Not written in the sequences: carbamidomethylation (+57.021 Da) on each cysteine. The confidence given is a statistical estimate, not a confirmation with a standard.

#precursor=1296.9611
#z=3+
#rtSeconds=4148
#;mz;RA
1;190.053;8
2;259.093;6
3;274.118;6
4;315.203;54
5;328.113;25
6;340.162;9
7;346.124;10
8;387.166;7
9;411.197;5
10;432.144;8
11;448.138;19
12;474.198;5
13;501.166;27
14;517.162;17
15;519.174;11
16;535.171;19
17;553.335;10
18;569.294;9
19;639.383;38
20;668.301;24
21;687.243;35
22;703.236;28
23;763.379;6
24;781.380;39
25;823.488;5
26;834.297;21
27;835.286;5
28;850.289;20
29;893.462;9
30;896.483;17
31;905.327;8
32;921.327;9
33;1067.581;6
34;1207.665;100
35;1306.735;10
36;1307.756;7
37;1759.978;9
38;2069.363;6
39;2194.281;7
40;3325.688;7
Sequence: (+42.01)-M(+15.99)EESWEAAPGGQAGAELPMEPVGSLVPTLEQPQVPAK
Assignment confidence: fairly confident, 85%
Other contenders: (+42.01)-MEESWEAAPGGQAGAELPM(+15.99)EPVGSLVPTLEQPQVPAK - doubtful, 5%
Positional isomers that this scan does not fully resolve.
Calculated mass: 3887.8598 Da; Mass error: +0.4 ppm; Intensity explained: 66%; Bonds covered: 11 of 36; Source protein: Killer cell lectin-like receptor subfamily G member 2 (KLRG2, A4D1S0); Location: 1-37; Precursor neutral mass: 3887.861 Da
Assigned peaks (first sequence):
  190.053 b1
  259.093 EE internal
  274.118 SW internal
  315.203 y3
  328.113 EES-H2O internal
  340.162 PGGQ internal
  346.124 EES internal
  387.166 WEA internal
  411.197 PGGQA internal
  448.138 b3
  474.198 SWEA internal
  517.162 b4-H2O
  535.171 b4
  553.335 PVGSLV internal
  569.294 PTLEQ internal
  639.383 y6
  703.236 b5-H2O
  850.289 b6
  896.483 y8
  921.327 b7
  1207.665 y11
  1306.735 y12
  1759.978 y17

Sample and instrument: Sampled organism(s): Homo sapiens. Digestion was done with trypsin. Fragmentation by HCD.